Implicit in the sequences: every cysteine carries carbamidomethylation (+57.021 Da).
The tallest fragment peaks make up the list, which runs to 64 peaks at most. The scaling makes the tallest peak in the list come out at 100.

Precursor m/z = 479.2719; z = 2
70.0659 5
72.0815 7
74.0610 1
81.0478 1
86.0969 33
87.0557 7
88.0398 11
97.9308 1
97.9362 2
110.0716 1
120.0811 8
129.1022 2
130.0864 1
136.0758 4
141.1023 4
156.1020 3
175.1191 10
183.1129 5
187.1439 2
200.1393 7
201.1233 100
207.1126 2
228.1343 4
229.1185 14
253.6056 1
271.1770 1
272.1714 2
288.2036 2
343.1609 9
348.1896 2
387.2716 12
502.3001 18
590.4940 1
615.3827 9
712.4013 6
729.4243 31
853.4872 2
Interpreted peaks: [(72.0815, "V immonium"), (86.0969, "L/I immonium"), (87.0557, "N immonium"), (175.1191, "y(1)"), (200.1393, "internal NI-28"), (201.1233, "a(2)"), (228.1343, "internal NI"), (229.1185, "b(2)"), (343.1609, "b(3)"), (502.3001, "y(4)"), (615.3827, "y(5)"), (712.4013, "y(6)-17"), (729.4243, "y(6)")]
Best hit: VENIVVER
P(correct): 95%
Modified residues: none | Chemical formula: C41H72N12O14 | Calculated monoisotopic mass: 956.5291 Da | Matched intensity: 77% | Bond coverage: 4 of 7 | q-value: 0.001 | Protein match: Rho GTPase-activating protein 26 (NEMVEDRAFT_v1g201260, A7RS04) | Protein positions: 836-843 | Taxon: Nematostella vectensis | Precursor neutral mass: 956.529 Da | Order not fixed by the main ion series: V1-E2, V5-E7

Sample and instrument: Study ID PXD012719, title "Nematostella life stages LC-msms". The analysed material came from Nematostella vectensis. The enzyme used for digestion was trypsin. Instrument: Q Exactive; fragmentation: HCD.